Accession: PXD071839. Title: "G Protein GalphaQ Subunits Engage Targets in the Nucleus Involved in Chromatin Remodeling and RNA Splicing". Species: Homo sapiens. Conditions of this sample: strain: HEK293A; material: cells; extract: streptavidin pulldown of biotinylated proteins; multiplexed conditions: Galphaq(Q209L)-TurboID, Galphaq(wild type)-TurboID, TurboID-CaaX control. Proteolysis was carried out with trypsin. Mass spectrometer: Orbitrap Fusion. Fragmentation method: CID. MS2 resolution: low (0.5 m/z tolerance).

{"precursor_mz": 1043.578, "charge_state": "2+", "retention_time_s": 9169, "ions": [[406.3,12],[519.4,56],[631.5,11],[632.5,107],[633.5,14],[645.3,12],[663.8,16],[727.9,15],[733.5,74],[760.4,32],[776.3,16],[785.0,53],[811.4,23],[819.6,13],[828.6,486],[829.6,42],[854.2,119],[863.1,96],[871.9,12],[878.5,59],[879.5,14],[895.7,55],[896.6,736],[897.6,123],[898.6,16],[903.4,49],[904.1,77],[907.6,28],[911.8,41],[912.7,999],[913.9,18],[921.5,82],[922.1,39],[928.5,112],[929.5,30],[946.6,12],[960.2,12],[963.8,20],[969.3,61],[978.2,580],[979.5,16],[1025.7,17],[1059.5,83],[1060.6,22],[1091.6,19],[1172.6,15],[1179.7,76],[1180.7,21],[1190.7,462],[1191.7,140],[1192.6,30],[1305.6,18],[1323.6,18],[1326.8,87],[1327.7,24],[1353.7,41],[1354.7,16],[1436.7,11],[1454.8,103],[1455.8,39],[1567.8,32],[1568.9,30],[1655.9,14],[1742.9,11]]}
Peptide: [+304.2071]-TIITYPWFQNSSVIL (very high, 99%)
Chemical formula: C94[13C]7H153N19[15N]2O26
Calculated monoisotopic mass: 2085.1471 Da
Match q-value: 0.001
Peptide ends: one end was not made by the enzyme
Order taken from the database: P6-W7, Q9-N10, V13-L15
Annotated peaks:
760.4 → y7
907.6 → y8
1190.7 → y10
1353.7 → y11
1454.8 → y12
1567.8 → y13
406.3 → b1
519.4 → b2
733.5 → b4
896.6 → b5
1179.7 → b7
1326.8 → b8
1568.9 → b10
1655.9 → b11
1742.9 → b12
1172.6 → y10-H2O
878.5 → b5-H2O
632.5 → b3 or y6
879.5 → b5-H2O isotope
897.6 → b5 isotope
1180.7 → b7 isotope
1191.7 → y10 isotope
1327.7 → b8 isotope
1354.7 → y11 isotope
1455.8 → y12 isotope